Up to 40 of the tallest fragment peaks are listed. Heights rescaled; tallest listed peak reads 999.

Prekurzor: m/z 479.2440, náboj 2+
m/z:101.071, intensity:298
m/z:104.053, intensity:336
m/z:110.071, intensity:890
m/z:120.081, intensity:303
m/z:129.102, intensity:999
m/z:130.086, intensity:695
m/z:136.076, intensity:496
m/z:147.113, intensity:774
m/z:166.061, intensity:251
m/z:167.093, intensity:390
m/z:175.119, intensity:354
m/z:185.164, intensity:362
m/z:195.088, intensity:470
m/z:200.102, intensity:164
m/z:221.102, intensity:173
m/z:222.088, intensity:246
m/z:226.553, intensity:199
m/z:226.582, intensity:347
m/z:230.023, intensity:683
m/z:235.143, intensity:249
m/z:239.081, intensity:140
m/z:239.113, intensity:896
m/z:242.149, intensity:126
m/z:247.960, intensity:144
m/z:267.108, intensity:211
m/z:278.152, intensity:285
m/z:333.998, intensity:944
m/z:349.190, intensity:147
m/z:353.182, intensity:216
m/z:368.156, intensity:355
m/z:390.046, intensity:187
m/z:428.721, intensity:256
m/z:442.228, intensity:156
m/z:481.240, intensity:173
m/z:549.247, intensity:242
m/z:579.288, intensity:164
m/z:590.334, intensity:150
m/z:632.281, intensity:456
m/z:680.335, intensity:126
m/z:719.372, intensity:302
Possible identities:
- THELQAMK - firm, 99%
Mods: none
Precursor error: -1.6 ppm
Explained intensity: 49%
Backbone bonds with an ion: 7 of 7
Protein match: 26S proteasome regulatory subunit 6A (PSMC3, P17980)
Protein's organism: Homo sapiens
Specificity: one end was not made by the enzyme
Assignments: y1 +K 147.113; y2 +M 278.152; y3 +A 349.190; y5 +LQ 590.334; y6 +E 719.372; y7²⁺ +H 428.721; b2 +TH 239.113; b3 +E 368.156; b4 +L 481.240; b6 +QA 680.335; y1-H2O 129.102; y1-NH3 130.086; b2-H2O 221.102; int. ELQA 442.228; immonium Q 101.071; immonium M 104.053; immonium H 110.071

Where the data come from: Organism: Homo sapiens. The digesting enzyme was trypsin. Instrument used: Q Exactive HF-X.